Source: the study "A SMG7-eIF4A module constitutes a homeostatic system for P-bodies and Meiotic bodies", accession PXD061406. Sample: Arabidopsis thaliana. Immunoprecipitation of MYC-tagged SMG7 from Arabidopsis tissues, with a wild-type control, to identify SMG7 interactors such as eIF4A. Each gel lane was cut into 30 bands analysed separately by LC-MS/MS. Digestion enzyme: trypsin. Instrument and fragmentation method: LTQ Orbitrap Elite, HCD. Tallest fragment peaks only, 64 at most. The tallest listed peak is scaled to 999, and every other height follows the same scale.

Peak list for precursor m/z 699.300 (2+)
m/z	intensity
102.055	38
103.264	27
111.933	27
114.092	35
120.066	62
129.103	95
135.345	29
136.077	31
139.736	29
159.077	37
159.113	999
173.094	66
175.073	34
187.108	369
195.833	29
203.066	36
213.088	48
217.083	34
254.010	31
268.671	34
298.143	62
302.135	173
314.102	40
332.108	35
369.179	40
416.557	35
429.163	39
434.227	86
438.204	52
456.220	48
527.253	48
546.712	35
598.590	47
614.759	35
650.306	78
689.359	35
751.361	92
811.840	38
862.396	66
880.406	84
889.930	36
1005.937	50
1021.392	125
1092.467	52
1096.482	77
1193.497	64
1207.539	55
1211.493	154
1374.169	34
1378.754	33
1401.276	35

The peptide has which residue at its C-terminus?
Residue: threonine (T).

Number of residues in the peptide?
Peptide length = 13 residues.

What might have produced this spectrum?
#1 SVDSEETSEKDAT 99%

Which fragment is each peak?
102.055	y1-H2O+
120.066	y1+
159.113	a2+
173.094	y2-H2O+
175.073	int DS-CO
187.108	b2+
203.066	int DS
217.083	int SE
302.135	b3+
434.227	y4+
650.306	y6+
751.361	y7+
862.396	y8-H2O+
880.406	y8+
1092.467	b10+
1096.482	y10+
1193.497	y11-H2O+
1211.493	y11+

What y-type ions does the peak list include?
y1, y4, y6, y7, y8, y10 and y11.

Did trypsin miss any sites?
The enzyme failed to cut after K10, giving a count of 1.